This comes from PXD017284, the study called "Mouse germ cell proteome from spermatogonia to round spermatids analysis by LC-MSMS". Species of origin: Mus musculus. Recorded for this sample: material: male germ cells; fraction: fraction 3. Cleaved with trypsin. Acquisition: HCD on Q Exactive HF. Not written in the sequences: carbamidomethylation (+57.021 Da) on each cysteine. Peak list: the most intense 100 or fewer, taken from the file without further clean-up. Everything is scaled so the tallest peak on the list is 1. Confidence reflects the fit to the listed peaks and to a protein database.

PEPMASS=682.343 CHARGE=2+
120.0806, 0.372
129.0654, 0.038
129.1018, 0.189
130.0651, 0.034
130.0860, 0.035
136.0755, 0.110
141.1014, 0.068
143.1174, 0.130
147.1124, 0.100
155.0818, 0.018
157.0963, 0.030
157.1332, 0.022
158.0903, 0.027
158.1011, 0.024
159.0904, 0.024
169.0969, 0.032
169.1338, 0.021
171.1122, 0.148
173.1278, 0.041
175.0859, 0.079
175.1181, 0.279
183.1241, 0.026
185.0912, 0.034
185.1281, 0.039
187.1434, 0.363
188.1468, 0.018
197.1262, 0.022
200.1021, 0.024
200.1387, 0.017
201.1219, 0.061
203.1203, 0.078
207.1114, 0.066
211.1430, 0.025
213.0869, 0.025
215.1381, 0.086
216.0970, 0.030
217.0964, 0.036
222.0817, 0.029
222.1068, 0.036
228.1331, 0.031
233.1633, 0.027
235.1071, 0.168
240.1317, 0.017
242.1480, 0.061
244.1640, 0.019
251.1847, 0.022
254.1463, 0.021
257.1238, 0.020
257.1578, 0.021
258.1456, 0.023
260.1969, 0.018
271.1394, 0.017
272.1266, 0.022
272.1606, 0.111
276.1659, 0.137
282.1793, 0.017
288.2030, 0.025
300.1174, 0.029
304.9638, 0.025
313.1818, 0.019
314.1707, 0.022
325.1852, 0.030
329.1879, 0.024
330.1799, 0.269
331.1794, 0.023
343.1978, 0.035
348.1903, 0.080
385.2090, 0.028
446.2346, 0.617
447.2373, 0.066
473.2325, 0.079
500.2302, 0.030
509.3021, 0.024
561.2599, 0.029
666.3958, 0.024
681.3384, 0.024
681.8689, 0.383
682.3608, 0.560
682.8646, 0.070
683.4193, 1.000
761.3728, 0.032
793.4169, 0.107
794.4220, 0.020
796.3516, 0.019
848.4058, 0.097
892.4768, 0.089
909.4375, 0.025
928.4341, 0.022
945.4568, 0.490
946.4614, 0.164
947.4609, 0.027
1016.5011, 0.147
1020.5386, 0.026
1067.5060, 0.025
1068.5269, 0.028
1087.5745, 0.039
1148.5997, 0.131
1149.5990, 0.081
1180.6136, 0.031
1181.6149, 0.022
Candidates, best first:
1) FSIAPSSLDPSSR (0.99)
PTMs: none
Elemental formula: C59H94N16O21
Share of listed intensity explained: 42%
Protein match: Serine/threonine-protein kinase PLK1 (Plk1, Q07832)
Stretches of unproven order: F1-S2, S7-L8, P10-S12
Annotation: 175.12 -> y(1) +R | 446.23 -> y(4) +PSS | 561.26 -> y(5) +D | 761.37 -> y(7) +SL | 848.41 -> y(8) +S | 945.46 -> y(9) +P | 473.23 -> y(9)^2+ | 1016.50 -> y(10) +A | 235.11 -> b(2) +FS | 348.19 -> b(3) +I | 158.09 -> y(1)-17 | 928.43 -> y(9)-17 | 217.10 -> b(2)-18 | 330.18 -> b(3)-18 | 207.11 -> a(2) | 141.10 -> int AP-28 | 157.10 -> int PS-28 | 157.13 -> int IA-28 | 169.10 -> int AP | 173.13 -> int SI-28 | 185.09 -> int PS | 185.13 -> int IA | 201.12 -> int SI | 213.09 -> int DP | 254.15 -> int SIA-18 | 272.16 -> int SIA | 282.18 -> int IAP | 300.12 -> int DPS | 385.21 -> int PSSL | 500.23 -> int PSSLD | 120.08 -> imm(F) | 447.24 -> y(4) isotope | 946.46 -> y(9) isotope | 947.46 -> y(9) 2nd isotope